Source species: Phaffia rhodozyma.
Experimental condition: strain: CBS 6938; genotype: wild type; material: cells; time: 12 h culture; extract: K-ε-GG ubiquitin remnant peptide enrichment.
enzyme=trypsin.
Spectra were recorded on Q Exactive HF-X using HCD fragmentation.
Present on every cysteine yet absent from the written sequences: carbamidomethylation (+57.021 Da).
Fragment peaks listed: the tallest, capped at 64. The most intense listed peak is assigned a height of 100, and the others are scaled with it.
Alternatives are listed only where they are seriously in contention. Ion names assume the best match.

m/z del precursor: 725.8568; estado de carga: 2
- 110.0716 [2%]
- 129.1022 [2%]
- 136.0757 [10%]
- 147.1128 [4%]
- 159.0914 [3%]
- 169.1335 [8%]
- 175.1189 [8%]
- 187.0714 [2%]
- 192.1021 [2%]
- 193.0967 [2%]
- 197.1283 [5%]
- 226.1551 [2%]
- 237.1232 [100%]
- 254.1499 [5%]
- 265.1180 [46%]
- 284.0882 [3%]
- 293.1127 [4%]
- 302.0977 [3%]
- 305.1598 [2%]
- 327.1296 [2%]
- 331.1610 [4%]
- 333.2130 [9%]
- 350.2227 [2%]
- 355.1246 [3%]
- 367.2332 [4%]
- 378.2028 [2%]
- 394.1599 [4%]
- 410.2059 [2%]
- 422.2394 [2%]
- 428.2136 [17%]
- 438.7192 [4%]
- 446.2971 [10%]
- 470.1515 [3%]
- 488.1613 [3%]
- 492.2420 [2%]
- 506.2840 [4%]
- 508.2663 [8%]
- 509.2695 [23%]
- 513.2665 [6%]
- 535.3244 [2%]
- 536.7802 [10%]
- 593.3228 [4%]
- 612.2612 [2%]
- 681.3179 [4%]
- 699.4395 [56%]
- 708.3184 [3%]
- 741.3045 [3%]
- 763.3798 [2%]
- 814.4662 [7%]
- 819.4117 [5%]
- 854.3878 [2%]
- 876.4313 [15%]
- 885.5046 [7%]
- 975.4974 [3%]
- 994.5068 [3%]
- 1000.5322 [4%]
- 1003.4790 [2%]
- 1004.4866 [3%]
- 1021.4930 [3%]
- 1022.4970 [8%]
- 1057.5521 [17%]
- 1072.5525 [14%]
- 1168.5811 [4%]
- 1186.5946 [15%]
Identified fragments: y_1+ = 147.11, y_3+ = 333.21, y_4+ = 446.30, y_7+ = 699.44, y_7++ = 350.22, y_8+ = 814.47, y_9+ = 885.50, y_10+ = 1000.53, y_11+ = 1057.55, y_12+ = 1186.59, b_2+ = 265.12, b_3+ = 394.16, y_1-H2O+ = 129.10, y_12-H2O+ = 1168.58, a_2+ = 237.12, int. EG = 187.07, int. PGV = 254.15, int. EGD-H2O = 284.09, int. YE = 293.11, int. EGD = 302.10, int. PGVI = 367.23, imm Y = 136.08
Sequence: TYEGDADPGVISVK (0.99)
Mods: none
Formula: C63H99N15O24
Mass error: +0.2 ppm
Matched intensity: 61%
Protein match: Transaldolase (A0A0F7SQE1)
Protein's organism: Phaffia rhodozyma